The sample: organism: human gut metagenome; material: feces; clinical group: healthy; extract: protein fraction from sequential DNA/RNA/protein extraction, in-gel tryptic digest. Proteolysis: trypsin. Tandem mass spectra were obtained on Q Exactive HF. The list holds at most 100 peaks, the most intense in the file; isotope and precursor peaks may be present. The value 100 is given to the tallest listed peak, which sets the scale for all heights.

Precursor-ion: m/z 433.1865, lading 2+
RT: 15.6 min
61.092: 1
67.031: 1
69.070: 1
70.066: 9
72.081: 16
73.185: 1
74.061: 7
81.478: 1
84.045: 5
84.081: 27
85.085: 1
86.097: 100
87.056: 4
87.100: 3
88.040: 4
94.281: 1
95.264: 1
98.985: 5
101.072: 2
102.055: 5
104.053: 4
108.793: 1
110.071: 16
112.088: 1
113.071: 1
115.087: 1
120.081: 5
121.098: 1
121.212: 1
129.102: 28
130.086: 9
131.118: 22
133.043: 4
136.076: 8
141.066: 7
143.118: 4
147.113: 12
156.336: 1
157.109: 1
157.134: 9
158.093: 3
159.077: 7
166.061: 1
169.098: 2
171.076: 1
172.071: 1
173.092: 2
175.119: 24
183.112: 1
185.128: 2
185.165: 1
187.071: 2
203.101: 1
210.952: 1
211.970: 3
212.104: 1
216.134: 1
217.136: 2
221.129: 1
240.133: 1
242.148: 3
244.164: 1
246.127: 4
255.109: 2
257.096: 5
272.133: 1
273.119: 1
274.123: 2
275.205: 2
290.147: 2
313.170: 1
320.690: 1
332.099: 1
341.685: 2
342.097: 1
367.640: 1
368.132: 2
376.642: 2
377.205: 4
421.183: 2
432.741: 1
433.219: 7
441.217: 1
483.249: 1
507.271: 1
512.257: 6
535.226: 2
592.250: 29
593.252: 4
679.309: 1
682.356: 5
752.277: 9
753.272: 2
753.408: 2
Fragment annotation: 86.097 -> immonium L/I; 87.056 -> immonium N; 87.100 -> immonium L/I isotope; 88.040 -> immonium D; 104.053 -> immonium M; 112.088 -> immonium R-NH3; 133.043 -> immonium C(cam); 157.109 -> y1-H2O; 158.093 -> y1-NH3; 175.119 -> y1; 246.127 -> a2; 272.133 -> y2-H2O; 273.119 -> y2-NH3; 274.123 -> b2; 290.147 -> y2; 332.099 -> C(cam)GN internal; 367.640 -> y6-H2O++; 368.132 -> y6-NH3++; 376.642 -> y6++; 421.183 -> y3; 535.226 -> y4; 592.250 -> y5; 593.252 -> y5 isotope; 752.277 -> y6
Candidate sequences:
  LC(cam)GNMDR 99%
Modified residues: carbamidomethylation on C2 | Elemental formula: C32H56N12O12S2 | Theoretical neutral mass: 864.3582 Da | Precursor error: +0.3 ppm | Bonds covered: 6 of 6 | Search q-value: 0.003 | Precursor neutral mass: 864.358 Da | Order not shown by the fragments: none